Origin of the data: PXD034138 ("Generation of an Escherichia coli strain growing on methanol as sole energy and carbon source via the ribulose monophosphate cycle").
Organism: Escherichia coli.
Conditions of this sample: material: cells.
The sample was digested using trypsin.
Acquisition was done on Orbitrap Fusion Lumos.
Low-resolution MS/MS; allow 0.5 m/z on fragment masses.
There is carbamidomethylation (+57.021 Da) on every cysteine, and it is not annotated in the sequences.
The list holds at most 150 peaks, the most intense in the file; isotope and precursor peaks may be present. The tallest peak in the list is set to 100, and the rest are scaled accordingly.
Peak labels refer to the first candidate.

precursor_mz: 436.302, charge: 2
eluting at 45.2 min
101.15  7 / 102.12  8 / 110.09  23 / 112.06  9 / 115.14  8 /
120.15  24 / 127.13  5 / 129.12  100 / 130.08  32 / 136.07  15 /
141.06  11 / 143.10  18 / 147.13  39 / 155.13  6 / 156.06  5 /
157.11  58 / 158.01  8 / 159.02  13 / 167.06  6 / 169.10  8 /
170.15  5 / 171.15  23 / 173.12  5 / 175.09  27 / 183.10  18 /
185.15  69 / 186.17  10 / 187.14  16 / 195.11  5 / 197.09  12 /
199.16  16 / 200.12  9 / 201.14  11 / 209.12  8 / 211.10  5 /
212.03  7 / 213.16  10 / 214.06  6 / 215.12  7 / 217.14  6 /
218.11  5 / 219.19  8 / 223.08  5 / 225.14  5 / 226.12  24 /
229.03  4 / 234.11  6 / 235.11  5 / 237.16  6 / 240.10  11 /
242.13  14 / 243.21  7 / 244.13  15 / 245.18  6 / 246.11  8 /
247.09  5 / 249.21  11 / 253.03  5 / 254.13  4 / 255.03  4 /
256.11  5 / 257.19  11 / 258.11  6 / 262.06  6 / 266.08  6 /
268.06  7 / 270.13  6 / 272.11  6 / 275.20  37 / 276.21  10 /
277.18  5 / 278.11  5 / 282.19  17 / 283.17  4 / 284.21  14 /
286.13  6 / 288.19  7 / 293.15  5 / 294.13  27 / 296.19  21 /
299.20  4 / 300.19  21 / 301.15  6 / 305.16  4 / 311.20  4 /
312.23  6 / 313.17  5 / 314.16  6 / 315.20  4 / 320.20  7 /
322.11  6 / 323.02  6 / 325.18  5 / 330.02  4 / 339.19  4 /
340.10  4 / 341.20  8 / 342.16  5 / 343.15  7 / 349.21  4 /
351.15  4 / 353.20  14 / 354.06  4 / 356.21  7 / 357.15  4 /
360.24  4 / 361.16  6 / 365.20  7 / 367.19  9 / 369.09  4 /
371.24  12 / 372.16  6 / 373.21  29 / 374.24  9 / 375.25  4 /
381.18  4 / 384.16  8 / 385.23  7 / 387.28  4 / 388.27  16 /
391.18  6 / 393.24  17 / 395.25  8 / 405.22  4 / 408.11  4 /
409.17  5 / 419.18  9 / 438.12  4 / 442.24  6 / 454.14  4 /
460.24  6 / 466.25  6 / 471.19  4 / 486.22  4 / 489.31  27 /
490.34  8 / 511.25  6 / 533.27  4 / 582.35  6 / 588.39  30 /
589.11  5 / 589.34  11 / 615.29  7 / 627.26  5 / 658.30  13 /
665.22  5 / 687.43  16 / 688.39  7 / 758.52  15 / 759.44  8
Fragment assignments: 129.12 y1-H2O; 185.15 b2; 157.11 a2; 147.13 y1; 275.20 y2; 588.39 y5; 489.31 y4; 687.43 y6; 388.27 y3; 758.52 y7; 284.21 b3; 257.19 y2-H2O; 490.34 y4 13C; 759.44 y7 13C; 365.20 b4-H2O; 688.39 y6 13C; 466.25 b5-H2O; 167.06 b2-H2O
Proposed peptides:
* LAVVTIKK	firm
Molecular formula: C41H78N10O10
Explained intensity: 30%
Backbone bonds with an ion: 7 of 7
Taxon: Escherichia coli